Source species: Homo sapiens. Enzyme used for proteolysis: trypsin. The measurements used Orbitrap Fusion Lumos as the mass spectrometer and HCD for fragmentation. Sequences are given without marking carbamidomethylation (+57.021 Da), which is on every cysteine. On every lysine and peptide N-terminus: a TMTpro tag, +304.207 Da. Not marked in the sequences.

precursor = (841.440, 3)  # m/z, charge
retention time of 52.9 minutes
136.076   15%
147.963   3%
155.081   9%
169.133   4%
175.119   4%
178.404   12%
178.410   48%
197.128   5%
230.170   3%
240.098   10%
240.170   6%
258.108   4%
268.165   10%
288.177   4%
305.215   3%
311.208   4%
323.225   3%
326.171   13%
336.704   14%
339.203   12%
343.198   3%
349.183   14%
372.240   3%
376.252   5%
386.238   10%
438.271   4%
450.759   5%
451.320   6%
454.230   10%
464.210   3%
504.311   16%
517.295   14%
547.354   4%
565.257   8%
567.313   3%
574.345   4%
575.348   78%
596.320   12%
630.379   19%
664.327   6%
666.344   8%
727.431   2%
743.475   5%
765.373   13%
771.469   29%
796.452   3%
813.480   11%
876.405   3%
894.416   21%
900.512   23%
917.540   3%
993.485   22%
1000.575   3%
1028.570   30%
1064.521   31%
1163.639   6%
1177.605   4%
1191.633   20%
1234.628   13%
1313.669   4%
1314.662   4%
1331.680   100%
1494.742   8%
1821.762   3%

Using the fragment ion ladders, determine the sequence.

The precursor, m/z 841.440 with charge state 3+, has neutral mass 2521.298 Da.

Beginning at water plus a proton (19.018), read the y ions from the C-terminus:
y1 175.119: +156.101 = R
y3 349.183: +174.064 = perhaps S + S
y4 464.210: +115.027 = D
y5 565.257: +101.047 = T
y6 664.327: +99.070 = V
y7 765.373: +101.046 = T
y8 894.416: +129.043 = E
y9 993.485: +99.069 = V
y10 1064.521: +71.036 = A
y11 1177.605: +113.084 = L/I
y12 1234.628: +57.023 = G
y13 1331.680: +97.052 = P
y14 1494.742: +163.062 = Y
Going from the last y ion to the whole peptide (MH+): 1027.56 = unidentified residues

With a proton (1.007) as the starting point, the b ladder from the N-terminus reads:
b1 376.252: +375.245 = A with the terminal +304.21
b2 504.311: +128.059 = Q
b3 575.348: +71.037 = A
b5 771.469: +196.121 = perhaps P + V (order unknown)
b6 900.512: +129.043 = E
b7 1028.570: +128.058 = Q
b8 1191.633: +163.063 = Y

From these steps alone: AQA(196.121 Da)EQYPGLAVETVTD(174.064 Da)R. L = Leu or Ile.

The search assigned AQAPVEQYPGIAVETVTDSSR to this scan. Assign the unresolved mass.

196.121 = PV (calculated 196.121)
174.064 = SS (calculated 174.064)
Whole peptide: calculated 2521.298 Da, measured 2521.298.

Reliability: 0.99
Peak assignments:
  136.076 Y immonium
  155.081 int. PG
  169.133 int. PV-CO
  175.119 y1
  197.128 int. PV
  240.098 int. EQ-H2O
  258.108 int. EQ
  268.165 int. APV
  305.215 tag ion
  326.171 int. PVE
  339.203 int. PGIA
  349.183 y3
  376.252 b1
  438.271 int. PGIAV
  454.230 int. PVEQ
  464.210 y4
  504.311 b2
  547.354 a3
  565.257 y5
  567.313 int. PGIAVE
  575.348 b3
  664.327 y6
  666.344 y13++
  743.475 a5
  765.373 y7
  771.469 b5
  876.405 y8-H2O
  894.416 y8
  900.512 b6
  993.485 y9
  1000.575 a7
  1028.570 b7
  1064.521 y10
  1163.639 a8
  1177.605 y11
  1191.633 b8
  1234.628 y12
  1313.669 y13-H2O
  1314.662 y13-NH3
  1331.680 y13
  1494.742 y14